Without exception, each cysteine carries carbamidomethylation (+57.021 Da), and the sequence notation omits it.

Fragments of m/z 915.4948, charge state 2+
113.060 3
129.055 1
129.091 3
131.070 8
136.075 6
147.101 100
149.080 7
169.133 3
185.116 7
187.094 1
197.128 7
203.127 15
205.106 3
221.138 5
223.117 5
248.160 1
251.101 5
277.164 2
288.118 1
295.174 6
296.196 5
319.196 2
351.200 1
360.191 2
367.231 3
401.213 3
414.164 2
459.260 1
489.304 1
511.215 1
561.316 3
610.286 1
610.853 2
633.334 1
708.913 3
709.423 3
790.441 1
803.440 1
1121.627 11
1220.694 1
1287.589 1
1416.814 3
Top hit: SYYPVVPGHEIVGIATK
ID confidence: confident
Elemental formula: C86H132N20O24 | Theoretical neutral mass: 1828.9723 Da | Error: +1.5 ppm | Bonds covered: 8 of 16 | Measured neutral mass: 1828.975 Da | Specificity: one end was not made by the enzyme | Residues the ladder does not order: S1-Y2, P7-V12, G13-I14, T16-K17
Fragment annotation:
113.060 3 n/a
129.055 1 n/a
129.091 3 n/a
131.070 8 n/a
136.075 6 Y immonium
147.101 100 n/a
149.080 7 n/a
169.133 3 n/a
185.116 7 n/a
187.094 1 n/a
197.128 7 n/a
203.127 15 n/a
205.106 3 n/a
221.138 5 n/a
223.117 5 n/a
248.160 1 y2
251.101 5 b2
277.164 2 n/a
288.118 1 n/a
295.174 6 n/a
296.196 5 n/a
319.196 2 y3
351.200 1 n/a
360.191 2 n/a
367.231 3 n/a
401.213 3 n/a
414.164 2 b3
459.260 1 n/a
489.304 1 y5
511.215 1 b4
561.316 3 y11^2
610.286 1 b5
610.853 2 y12^2
633.334 1 n/a
708.913 3 y14^2
709.423 3 n/a
790.441 1 y15^2
803.440 1 n/a
1121.627 11 y11
1220.694 1 y12
1287.589 1 n/a
1416.814 3 y14

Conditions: Species of origin: Arabidopsis thaliana. Experimental condition: material: anthers; time: flower stage 12-15; genotype: QQS overexpression (35S:QQS-GFP); extract: anti-GFP immunoprecipitation. Enzyme: trypsin. Instrument: LTQ (fragmentation by HCD).